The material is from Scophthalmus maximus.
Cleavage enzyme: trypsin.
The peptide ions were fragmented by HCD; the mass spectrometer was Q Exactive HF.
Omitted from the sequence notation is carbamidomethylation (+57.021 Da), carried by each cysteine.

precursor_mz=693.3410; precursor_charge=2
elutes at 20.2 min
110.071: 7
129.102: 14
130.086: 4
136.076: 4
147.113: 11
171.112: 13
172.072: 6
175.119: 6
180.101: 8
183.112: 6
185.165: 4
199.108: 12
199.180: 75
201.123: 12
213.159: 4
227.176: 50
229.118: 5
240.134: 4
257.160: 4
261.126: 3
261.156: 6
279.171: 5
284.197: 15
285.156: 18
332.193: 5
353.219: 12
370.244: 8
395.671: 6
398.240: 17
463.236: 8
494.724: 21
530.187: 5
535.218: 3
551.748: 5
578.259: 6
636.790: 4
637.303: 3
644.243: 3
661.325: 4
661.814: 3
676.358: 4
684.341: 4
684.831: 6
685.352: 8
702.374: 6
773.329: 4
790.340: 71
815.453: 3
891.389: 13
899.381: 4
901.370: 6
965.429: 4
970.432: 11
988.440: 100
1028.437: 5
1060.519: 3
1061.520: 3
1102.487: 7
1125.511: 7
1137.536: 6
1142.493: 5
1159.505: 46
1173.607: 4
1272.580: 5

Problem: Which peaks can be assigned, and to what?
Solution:
- 147.113: y1 +K
- 261.156: y2 +N
- 332.193: y3 +A
- 463.236: y4 +M
- 578.259: y5 +D
- 790.340: y7 +PD
- 395.671: y7++
- 891.389: y8 +T
- 988.440: y9 +P
- 494.724: y9++
- 1102.487: y10 +N
- 551.748: y10++
- 1159.505: y11 +G
- 1272.580: y12 +L
- 227.176: b2 +IL
- 284.197: b3 +G
- 398.240: b4 +N
- 129.102: y1-H2O
- 130.086: y1-NH3
- 970.432: y9-H2O
- 199.180: a2
- 370.244: a4
- 684.341: precursor-H2O++
- 684.831: precursor-NH3++
- 171.112: int(LG)
- 172.072: int(GN)
- 199.108: int(PT)
- 285.156: int(LGN)

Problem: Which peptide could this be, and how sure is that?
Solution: ILGNPTPDDMANK (near certain)

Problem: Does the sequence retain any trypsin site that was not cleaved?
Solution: None.

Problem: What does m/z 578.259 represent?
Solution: m/z 578.259 is identified as y5, representing the last 5 residues (DMANK), charge 1+.

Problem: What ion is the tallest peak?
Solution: The peak at m/z 988.440 is y9: the last 9 residues (PTPDDMANK), charge 1+.

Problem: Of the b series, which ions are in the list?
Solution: b2, b3 and b4.